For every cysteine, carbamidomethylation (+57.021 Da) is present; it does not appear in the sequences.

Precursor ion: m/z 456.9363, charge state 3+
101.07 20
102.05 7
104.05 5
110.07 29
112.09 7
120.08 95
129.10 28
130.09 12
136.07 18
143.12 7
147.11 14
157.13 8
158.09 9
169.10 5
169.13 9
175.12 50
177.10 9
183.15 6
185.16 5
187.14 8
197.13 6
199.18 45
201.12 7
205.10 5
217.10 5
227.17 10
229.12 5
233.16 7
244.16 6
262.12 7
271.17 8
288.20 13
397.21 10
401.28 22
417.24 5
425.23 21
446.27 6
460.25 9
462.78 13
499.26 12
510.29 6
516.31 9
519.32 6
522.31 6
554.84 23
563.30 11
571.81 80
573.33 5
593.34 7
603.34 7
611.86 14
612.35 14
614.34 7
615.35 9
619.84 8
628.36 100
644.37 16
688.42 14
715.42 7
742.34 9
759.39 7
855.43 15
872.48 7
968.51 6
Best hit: ILNRIDQDILR, 99%
PTMs: none
Molecular formula: C59H105N19O18
Precursor mass error: -1.0 ppm
Intensity explained: 47%
Cleavages seen: 9 of 10
Source protein: Maestro heat-like repeat family member 1 (mroh1, A0A671WT89)
Residues: 756-766
Taxon: Sparus aurata
What each peak is: 101.07 is immonium Q | 112.09 is immonium R-NH3 | 158.09 is y1-NH3 | 175.12 is y1 | 199.18 is a2 | 201.12 is int(ID-CO) | 227.17 is b2 | 229.12 is int(ID) | 271.17 is y2-NH3 | 288.20 is y2 | 401.28 is y3 | 499.26 is int(NRID) | 516.31 is y4 | 563.30 is y9-NH3 2+ | 571.81 is y9 2+ | 619.84 is y10-NH3 2+ | 628.36 is y10 2+ | 644.37 is y5 | 759.39 is y6 | 872.48 is y7 | 968.51 is b8

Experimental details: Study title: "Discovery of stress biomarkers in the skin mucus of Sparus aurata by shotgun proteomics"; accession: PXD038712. Organism(s): Sparus aurata. Peptides were generated by digestion with trypsin. The spectra were recorded on Q Exactive.